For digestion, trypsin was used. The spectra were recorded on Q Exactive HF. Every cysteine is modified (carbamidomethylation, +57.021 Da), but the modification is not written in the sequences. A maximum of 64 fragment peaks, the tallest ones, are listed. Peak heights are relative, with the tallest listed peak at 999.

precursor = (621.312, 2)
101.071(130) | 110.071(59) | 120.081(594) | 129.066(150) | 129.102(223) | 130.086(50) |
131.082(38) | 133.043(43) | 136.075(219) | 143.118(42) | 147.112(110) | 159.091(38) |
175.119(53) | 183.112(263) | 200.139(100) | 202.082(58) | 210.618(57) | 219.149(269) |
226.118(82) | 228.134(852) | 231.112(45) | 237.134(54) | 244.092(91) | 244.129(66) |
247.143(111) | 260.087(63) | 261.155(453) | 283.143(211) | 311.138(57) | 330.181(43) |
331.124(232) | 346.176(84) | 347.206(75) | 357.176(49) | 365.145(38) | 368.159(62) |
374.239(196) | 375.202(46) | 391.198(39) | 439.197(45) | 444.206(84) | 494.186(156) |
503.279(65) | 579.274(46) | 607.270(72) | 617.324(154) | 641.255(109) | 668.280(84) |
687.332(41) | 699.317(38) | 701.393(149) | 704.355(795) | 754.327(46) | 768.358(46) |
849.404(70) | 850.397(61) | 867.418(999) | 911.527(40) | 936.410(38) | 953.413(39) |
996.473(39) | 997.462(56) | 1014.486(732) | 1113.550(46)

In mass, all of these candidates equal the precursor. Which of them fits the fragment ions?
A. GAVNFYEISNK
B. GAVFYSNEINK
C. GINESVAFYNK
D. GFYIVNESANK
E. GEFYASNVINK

B, sequence GAVFYSNEINK.

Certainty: very strong, 99%
Peak identities: y(7) 867.418; b(3) 228.134; y(6) 704.355; y(8) 1014.486; imm(F) 120.081; y(2) 261.155; internal VF-CO 219.149; internal SNE 331.124; y(1)-H2O 129.102; imm(Y) 136.075; internal FY-CO 283.143; y(3) 374.239; internal YSNE 494.186; y(5) 617.324; b(2) 129.066; a(2) 101.071; internal VF 247.143; y(1) 147.112; a(3) 200.139; internal NE 244.092; internal SNEI 444.206; a(4) 347.206; y(7)-H2O 849.404; y(2)-NH3 244.129; y(4) 503.279; y(7)-NH3 850.397; internal SN 202.082; internal FY 311.138; y(8)-NH3 997.462; y(1)-NH3 130.086; internal NEI 357.176; b(4) 375.202; y(9) 1113.550; y(6)-NH3 687.332; y(8)-H2O 996.473; internal YSN 365.145